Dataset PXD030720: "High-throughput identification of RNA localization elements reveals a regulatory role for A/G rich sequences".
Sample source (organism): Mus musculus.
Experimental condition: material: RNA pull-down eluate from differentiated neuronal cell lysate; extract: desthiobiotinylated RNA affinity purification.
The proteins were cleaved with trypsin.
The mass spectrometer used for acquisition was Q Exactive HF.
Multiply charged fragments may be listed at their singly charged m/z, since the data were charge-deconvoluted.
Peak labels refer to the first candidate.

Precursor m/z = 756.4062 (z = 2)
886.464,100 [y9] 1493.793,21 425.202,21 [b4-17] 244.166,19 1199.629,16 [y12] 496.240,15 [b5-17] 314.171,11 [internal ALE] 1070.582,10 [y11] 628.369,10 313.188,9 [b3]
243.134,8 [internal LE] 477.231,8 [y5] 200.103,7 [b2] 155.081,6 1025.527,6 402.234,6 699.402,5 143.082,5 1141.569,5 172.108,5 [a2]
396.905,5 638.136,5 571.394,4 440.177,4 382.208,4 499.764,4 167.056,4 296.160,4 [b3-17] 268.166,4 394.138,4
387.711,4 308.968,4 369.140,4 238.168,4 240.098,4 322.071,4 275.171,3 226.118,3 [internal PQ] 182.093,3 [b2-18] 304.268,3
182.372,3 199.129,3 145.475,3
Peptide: QALEALPQLASGADK (highly likely)
Formula: C65H110N18O23
Calculated monoisotopic mass: 1510.7991 Da
Matched intensity: 58%
Bond coverage: 5 of 14
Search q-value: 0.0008
Protein's organism: Mus musculus